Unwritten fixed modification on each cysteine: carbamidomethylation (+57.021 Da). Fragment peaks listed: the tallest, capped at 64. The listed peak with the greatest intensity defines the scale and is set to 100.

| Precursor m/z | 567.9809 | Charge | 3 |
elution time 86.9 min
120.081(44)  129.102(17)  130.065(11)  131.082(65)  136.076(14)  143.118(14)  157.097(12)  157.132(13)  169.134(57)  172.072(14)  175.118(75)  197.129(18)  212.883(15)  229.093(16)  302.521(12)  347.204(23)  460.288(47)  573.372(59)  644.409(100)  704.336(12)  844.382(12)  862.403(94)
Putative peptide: SAGFRDLDPVAILTAR
Probability: 90%
Other candidates: none in contention
Calculated monoisotopic mass: 1700.9210 Da; Mass error: -0.1 ppm; Matched intensity: 78%; Cleavages seen: 6 of 15; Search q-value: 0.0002; Order taken from the database: S1-D8, P9-V10, T14-A15
Annotated peaks: 175.118: y1 +R | 347.204: y3 +TA | 460.288: y4 +L | 573.372: y5 +I | 644.409: y6 +A | 862.403: b8 | 131.082: a2 | 169.134: internal PV-CO | 197.129: internal PV | 120.081: imm. F

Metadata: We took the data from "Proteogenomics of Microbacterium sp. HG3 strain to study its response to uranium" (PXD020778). The material is from Microbacterium sp. The sample: strain: HG3. Proteins were subjected to digestion with trypsin. Mass spectrometer: Q Exactive HF.